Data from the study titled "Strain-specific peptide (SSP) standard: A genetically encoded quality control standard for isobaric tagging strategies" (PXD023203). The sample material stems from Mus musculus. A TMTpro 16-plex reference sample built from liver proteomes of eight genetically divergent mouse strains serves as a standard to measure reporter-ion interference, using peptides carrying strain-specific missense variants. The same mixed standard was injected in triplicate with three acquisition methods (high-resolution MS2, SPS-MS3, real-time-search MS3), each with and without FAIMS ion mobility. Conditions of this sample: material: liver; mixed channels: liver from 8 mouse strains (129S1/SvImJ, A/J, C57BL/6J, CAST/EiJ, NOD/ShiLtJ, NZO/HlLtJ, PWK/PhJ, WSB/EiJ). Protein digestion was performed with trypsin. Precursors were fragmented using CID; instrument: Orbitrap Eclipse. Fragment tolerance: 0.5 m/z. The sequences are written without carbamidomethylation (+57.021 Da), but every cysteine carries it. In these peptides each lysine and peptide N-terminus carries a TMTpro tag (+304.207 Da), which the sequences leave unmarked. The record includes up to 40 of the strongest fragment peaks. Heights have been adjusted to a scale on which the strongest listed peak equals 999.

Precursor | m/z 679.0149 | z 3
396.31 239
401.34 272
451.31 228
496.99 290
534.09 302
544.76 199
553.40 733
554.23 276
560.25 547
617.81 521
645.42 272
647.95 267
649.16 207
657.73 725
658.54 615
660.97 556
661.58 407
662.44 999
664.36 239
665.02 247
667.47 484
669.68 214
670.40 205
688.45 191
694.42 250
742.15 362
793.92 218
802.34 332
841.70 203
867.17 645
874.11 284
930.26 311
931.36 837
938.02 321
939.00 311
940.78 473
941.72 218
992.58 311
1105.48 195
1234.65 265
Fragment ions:
m/z 401.34: y6^2
m/z 496.99: b6^2
m/z 553.40: b7^2
m/z 560.25: y4
m/z 617.81: b8^2
m/z 645.42: b3-17
m/z 662.44: b3
m/z 670.40: y5-18
m/z 688.45: y5
m/z 802.34: b11^2
m/z 867.17: b12^2
m/z 930.26: y7
m/z 931.36: b13^2
m/z 992.58: b6
m/z 1105.48: b7
m/z 1234.65: b8
Best candidate: TQQTNDIELQQEQR
Estimated confidence: near certain, 99%
PTMs: only the fixed ones
Formula: C77[13C]7H140N24[15N]2O32
Theoretical neutral mass: 2034.0303 Da
Precursor error: -3.6 ppm
Share of listed intensity explained: 47%
Taxon: Mus musculus